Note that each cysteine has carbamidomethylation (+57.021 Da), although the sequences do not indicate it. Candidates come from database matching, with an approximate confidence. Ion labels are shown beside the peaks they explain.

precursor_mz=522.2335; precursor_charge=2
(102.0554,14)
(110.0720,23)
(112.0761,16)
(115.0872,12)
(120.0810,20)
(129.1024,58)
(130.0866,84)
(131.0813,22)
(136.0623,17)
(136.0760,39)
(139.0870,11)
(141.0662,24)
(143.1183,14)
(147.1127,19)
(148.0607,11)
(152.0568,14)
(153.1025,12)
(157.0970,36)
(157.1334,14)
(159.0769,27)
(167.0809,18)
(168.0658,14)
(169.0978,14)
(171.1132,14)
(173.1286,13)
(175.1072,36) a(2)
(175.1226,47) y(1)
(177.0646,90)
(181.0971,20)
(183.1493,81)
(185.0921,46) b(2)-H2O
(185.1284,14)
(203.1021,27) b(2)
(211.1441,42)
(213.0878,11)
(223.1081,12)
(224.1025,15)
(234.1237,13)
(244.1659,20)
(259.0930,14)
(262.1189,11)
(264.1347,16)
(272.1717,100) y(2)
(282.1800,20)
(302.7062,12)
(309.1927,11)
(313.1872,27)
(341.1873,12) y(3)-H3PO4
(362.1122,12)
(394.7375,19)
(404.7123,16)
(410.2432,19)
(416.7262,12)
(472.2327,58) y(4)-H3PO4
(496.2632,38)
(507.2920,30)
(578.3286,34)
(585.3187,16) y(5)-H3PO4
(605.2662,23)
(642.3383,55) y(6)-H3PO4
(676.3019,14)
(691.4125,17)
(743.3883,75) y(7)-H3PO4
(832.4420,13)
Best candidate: TTTGIMS[Phospho]PR, almost certain, 99%
Precursor mass error: +0.6 ppm
Share of listed intensity explained: 28%
Bond coverage: 3 of 8
Residues whose order the peaks leave open: T3-S7

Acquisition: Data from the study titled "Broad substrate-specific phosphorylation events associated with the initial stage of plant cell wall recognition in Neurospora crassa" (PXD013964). The sample was obtained from Neurospora crassa. Data acquired on Q Exactive.